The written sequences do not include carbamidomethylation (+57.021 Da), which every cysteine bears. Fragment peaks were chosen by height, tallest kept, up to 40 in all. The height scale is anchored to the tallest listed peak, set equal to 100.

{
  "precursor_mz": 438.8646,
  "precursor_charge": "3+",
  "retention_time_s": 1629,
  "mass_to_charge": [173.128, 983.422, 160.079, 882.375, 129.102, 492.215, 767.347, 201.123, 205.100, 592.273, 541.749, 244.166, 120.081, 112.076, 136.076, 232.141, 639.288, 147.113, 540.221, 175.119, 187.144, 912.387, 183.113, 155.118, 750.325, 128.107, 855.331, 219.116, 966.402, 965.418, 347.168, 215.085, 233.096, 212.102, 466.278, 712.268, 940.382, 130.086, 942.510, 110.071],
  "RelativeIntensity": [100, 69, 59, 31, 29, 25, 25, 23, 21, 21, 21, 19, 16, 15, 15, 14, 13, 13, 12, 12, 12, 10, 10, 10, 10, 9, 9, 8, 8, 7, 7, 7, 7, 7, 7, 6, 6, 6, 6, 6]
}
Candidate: no reliable match
Observed mass: 1313.572 Da

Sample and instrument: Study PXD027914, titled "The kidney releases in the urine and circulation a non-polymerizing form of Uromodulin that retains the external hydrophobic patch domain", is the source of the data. Sample species: Homo sapiens. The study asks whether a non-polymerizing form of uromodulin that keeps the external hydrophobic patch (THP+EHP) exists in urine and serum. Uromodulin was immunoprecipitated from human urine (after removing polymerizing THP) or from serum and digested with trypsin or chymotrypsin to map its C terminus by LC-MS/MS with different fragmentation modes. The digestion used trypsin. Fragmented by HCD.